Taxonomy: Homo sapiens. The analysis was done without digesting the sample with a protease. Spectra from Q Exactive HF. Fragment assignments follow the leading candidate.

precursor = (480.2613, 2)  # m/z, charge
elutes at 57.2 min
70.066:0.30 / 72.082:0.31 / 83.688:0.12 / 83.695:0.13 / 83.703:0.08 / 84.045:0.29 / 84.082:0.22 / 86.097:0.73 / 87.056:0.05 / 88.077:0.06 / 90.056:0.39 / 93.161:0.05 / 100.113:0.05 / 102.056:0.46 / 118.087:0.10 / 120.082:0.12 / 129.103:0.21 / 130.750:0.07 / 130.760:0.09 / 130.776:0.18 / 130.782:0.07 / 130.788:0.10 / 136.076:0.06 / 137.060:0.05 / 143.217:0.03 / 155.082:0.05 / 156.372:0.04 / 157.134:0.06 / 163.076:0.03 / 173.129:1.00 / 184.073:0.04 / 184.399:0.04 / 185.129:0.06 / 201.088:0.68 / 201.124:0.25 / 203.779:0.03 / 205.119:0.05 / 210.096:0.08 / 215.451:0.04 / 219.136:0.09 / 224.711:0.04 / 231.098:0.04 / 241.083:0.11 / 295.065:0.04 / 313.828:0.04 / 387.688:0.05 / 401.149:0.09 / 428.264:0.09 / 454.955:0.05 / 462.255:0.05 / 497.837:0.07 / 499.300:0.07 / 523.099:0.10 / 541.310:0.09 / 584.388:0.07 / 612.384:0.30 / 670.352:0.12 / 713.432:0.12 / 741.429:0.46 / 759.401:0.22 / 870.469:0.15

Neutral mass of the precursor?
The expression (m/z − 1.00728) × 2 evaluates to 958.508 Da.

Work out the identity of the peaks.
90.06 [y1 +A], 759.40 [y7], 201.12 [b2 +SL], 428.26 [b4 +AR], 499.30 [b5 +A], 612.38 [b6 +L], 741.43 [b7 +E], 870.47 [b8 +E], 201.09 [y2-H2O], 670.35 [y6-H2O], 173.13 [a2], 584.39 [a6], 713.43 [a7], 157.13 [int. LA-CO], 185.13 [int. LA], 84.05 [imm E-H2O], 86.10 [imm L/I], 102.06 [imm E]

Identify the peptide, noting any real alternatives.
SLARALEEA - almost certain